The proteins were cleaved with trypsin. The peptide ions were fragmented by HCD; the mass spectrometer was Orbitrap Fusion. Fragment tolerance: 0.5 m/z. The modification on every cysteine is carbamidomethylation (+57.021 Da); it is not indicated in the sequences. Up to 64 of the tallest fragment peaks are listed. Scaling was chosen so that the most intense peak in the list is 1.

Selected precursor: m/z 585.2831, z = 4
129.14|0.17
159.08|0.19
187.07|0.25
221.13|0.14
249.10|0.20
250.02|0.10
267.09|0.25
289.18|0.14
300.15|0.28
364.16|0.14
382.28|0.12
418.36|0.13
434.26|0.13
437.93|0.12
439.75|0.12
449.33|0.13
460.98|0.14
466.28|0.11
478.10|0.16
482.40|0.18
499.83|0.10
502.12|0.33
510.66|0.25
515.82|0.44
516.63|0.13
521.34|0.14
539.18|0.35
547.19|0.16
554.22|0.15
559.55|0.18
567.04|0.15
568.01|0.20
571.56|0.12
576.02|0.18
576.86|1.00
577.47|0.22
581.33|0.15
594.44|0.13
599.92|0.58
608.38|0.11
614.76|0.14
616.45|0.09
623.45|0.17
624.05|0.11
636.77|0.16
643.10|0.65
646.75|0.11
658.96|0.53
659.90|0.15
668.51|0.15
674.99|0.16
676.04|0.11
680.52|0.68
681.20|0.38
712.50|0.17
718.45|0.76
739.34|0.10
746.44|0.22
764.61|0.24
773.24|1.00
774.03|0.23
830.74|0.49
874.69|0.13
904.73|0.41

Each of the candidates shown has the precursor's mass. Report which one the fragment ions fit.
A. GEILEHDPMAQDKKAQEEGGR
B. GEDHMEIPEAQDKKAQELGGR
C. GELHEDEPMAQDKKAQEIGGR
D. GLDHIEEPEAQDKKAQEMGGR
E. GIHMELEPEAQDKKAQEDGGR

A, i.e. GEILEHDPMAQDKKAQEEGGR.

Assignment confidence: 0.99
Ions assigned: 289.18 y(3) | 418.36 y(4) | 547.19 y(5) | 746.44 y(7) | 502.12 y(9)(2+) | 559.55 y(10)(2+) | 623.45 y(11)(2+) | 658.96 y(12)(2+) | 773.24 y(14)(2+) | 515.82 y(14)(3+) | 830.74 y(15)(2+) | 599.92 y(16)(3+) | 680.52 y(18)(3+) | 718.45 y(19)(3+) | 187.07 b(2) | 300.15 b(3) | 159.08 a(2)